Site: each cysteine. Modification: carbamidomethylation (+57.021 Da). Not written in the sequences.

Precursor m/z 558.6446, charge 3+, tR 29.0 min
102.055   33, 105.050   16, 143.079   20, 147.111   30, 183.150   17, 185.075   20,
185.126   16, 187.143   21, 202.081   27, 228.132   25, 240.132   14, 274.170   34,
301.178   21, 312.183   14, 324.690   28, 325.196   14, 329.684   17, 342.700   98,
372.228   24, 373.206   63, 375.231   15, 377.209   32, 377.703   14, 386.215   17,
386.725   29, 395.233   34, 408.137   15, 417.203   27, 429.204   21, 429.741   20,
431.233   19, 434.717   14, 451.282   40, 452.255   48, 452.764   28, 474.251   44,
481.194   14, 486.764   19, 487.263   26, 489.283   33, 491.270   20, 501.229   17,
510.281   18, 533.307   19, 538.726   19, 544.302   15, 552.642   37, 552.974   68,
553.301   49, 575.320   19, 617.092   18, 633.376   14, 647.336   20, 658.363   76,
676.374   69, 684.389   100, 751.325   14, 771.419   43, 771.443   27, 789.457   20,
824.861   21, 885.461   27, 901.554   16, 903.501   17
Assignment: GLHGPLTLNSPLTPEK
Estimated confidence: 0.99
Calculated monoisotopic mass: 1672.9148 Da; Precursor error: -1.7 ppm; Source protein: Aldehyde oxidase (AOX1, Q06278); Protein positions: 1295-1310; Residues the ladder does not order: G1-L6, P14-E15
Assignments:
y1	147.111
y3	373.206
y4	474.251
y6	684.389
y6++	342.700
y7	771.419
y7++	386.215
y8	885.461
b6	575.320
b7	676.374
b8	789.457
b8++	395.233
b9	903.501
b9++	452.255
b11++	544.302
y7-H2O++	377.209
y7-NH3++	377.703
y8-NH3++	434.717
y9-NH3++	491.270
b7-H2O	658.363
b7-H2O++	329.684
b8-H2O	771.443
b10-H2O++	486.764
b10-NH3++	487.263
precursor-H2O+++	552.642
precursor-NH3+++	552.974
internal NS	202.081
internal LN	228.132
immonium E	102.055

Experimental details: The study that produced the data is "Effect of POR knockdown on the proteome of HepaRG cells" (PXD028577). The sample originates from Homo sapiens. Recorded for this sample: strain: HepaRG; material: differentiated HepaRG cells; genotype: vector control. Cleavage enzyme: trypsin. Acquired on 6550 iFunnel Q-TOF LC/MS.